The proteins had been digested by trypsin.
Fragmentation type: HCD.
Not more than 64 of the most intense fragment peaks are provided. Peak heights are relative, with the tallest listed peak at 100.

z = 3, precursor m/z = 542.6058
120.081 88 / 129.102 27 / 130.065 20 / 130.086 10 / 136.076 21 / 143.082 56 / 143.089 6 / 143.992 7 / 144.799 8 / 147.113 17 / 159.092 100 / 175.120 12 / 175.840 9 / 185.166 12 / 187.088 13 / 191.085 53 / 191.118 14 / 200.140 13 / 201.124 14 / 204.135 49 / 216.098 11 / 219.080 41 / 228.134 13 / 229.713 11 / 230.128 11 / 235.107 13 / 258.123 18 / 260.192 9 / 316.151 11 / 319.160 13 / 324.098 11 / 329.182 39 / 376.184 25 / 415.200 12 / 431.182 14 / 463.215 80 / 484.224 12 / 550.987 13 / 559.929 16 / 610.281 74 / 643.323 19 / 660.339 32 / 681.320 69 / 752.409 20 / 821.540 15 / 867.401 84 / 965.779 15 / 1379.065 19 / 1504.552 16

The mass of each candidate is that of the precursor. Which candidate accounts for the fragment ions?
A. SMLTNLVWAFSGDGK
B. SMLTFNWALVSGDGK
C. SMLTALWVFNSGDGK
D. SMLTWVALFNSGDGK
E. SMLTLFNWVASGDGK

(A)

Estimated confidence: secure, 99%
Fragment annotation: 120.081: immonium F; 129.102: y1-H2O; 130.086: y1-NH3; 147.113: y1; 159.092: immonium W; 191.085: a2; 200.140: internal-NL-CO; 204.135: y2; 216.098: internal-TN; 219.080: b2; 228.134: internal-NL; 230.128: internal-WA-CO; 235.107: internal-FS; 258.123: internal-WA; 319.160: y3; 329.182: internal-LTN; 376.184: y4; 415.200: b4-H2O; 463.215: y5; 610.281: y6; 660.339: b6; 681.320: y7; 867.401: y8